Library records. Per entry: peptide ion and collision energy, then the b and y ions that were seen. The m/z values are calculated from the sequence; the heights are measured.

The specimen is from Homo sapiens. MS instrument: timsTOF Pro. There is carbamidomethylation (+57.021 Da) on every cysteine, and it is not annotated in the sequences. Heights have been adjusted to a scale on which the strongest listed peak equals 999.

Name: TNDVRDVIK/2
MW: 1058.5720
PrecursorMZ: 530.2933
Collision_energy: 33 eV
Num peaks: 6
701.321 951 b6
729.462 999 y6
800.390 820 b7
844.489 844 y7
913.474 333 b8
958.532 642 y8

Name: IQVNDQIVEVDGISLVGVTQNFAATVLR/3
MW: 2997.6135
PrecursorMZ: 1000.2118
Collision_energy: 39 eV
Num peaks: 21
242.150 587 b2
288.203 660 y2
488.319 202 y4
559.356 871 y5
610.343 999 y11++
630.393 541 y6
688.388 660 y13++
698.347 651 b6
744.930 871 y14++
777.462 523 y7
788.446 715 y15++
811.431 495 b7
891.505 449 y8
910.499 312 b8
931.013 999 y18++
980.547 697 y19++
1019.563 550 y9
1039.542 917 b9
1120.611 651 y10
1138.610 449 b10
1276.701 312 y12

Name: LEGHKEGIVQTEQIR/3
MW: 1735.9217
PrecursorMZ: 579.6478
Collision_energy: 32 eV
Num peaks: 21
288.203 435 y2
300.155 400 b3
416.262 405 y3
432.732 440 b8++
437.214 348 b4
437.243 46 y7++
545.304 446 y4
646.352 871 y5
650.865 435 y11++
694.352 312 b6
719.394 692 y12++
747.905 271 y13++
751.373 528 b7
774.410 999 y6
812.426 727 y14++
864.457 271 b8
873.479 374 y7
963.526 261 b9
986.563 184 y8
1043.584 266 y9
1172.627 246 y10

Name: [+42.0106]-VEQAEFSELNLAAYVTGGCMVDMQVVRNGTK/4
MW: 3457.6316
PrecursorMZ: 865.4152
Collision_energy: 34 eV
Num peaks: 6
1075.494 869 b9
1079.016 892 y20++
1135.558 999 y21++
1189.537 809 b10
1192.580 774 y22++
1302.621 666 b11

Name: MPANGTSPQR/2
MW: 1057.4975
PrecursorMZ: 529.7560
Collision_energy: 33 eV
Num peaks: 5
303.178 664 y2
400.230 999 y3
487.262 725 y4
830.411 287 y8
927.464 431 y9

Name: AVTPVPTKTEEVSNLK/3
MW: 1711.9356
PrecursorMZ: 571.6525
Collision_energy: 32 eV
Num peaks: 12
272.160 160 b3
460.240 380 y8++
560.340 553 y5
623.338 999 y11++
672.872 686 y12++
689.383 633 y6
721.398 733 y13++
818.425 286 y7
919.473 153 y8
1047.568 400 y9
1148.616 293 y10
1245.668 246 y11

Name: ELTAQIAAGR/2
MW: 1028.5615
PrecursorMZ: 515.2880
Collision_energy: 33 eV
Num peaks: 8
232.140 203 y2
303.178 449 y3
374.215 275 y4
487.299 311 y5
615.357 413 y6
686.394 279 y7
787.442 999 y8
900.526 152 y9

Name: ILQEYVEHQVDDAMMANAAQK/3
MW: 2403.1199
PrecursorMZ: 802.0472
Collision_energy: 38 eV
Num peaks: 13
531.289 327 y5
602.326 491 y6
733.366 465 y7
735.349 680 b12++
864.407 551 y8
879.401 999 y16++
935.444 775 y9
960.933 775 y17++
1025.454 568 y18++
1089.483 930 y19++
1140.568 327 b9
1146.025 663 y20++
1264.566 861 y12